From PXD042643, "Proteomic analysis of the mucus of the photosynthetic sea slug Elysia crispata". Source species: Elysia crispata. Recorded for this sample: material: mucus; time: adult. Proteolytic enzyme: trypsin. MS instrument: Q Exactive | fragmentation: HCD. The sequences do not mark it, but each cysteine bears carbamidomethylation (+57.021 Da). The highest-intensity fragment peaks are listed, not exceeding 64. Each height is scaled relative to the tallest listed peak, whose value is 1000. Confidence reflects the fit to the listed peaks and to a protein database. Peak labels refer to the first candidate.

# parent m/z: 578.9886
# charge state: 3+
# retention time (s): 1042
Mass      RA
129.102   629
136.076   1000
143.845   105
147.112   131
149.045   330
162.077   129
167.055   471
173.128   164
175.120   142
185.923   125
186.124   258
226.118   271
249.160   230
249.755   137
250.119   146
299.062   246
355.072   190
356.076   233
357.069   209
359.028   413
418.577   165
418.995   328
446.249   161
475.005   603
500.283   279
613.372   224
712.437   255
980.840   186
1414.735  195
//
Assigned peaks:
  147.11 y1 +K
  500.28 y5
  613.37 y6 +L
  712.44 y7 +V
  186.12 b2 +GK
  129.10 y1-H2O
Top hit: GKPQQQEQVVLGPQAK
Confidence: probable, 90%
Calculated monoisotopic mass: 1733.9424 Da; Taxon: Elysia crispata; Order taken from the database: G1-K2, P3-V9, G12-A15